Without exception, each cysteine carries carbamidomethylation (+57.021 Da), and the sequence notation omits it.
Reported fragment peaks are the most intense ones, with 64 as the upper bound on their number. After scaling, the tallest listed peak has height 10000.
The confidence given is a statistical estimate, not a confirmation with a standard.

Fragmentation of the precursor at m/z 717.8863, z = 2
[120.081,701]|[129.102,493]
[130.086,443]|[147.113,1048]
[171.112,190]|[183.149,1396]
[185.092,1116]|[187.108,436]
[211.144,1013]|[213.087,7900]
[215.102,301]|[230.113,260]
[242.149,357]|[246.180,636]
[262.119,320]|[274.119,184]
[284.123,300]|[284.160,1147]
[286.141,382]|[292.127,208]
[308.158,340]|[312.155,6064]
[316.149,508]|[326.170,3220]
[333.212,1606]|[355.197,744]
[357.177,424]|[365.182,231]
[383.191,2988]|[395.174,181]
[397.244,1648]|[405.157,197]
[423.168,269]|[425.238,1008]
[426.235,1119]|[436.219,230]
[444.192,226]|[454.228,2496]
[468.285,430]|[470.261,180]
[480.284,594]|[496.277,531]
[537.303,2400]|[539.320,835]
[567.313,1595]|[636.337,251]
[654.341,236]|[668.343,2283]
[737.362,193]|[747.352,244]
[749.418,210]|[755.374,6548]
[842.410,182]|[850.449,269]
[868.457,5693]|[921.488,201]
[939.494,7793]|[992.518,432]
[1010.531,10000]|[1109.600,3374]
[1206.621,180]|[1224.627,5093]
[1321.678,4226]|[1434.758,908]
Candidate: IPDVAALSMGFSVK
How sure: almost certain, 99%
PTMs: none
Chemical formula: C65H107N15O19S
Share of listed intensity explained: 93%
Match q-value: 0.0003
Precursor neutral mass: 1433.758 Da
Residues whose order the peaks leave open: none
Peak identities:
1010.531 → y10
213.087 → internal-PD
939.494 → y9
755.374 → y7
312.155 → internal-PDV
868.457 → y8
1224.627 → y12
1321.678 → y13
1109.600 → y11
326.170 → b3
383.191 → internal-PDVA
454.228 → internal-PDVAA
537.303 → y5
668.343 → y6
397.244 → a4
333.212 → y3
567.313 → b6
183.149 → a2
185.092 → internal-PD-CO
147.113 → y1
211.144 → b2
425.238 → b4
1434.758 → prec
539.320 → a6
120.081 → imm(F)
246.180 → y2
480.284 → y4
496.277 → b5
129.102 → y1-H2O
130.086 → y1-NH3
187.108 → internal-SV
992.518 → y10-H2O
357.177 → internal-DVAA
286.141 → internal-DVA
242.149 → internal-VAA
308.158 → b3-H2O
215.102 → internal-DV
423.168 → internal-SMGF
850.449 → y8-H2O
749.418 → b8-H2O
292.127 → internal-GFS
921.488 → y9-H2O
737.362 → y7-H2O
171.112 → internal-VA
274.119 → internal-GFS-H2O
1206.621 → y12-H2O

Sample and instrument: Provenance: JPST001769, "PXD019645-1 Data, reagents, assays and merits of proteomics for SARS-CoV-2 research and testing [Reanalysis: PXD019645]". Protease used: trypsin. The peptides were measured on Orbitrap Fusion Lumos.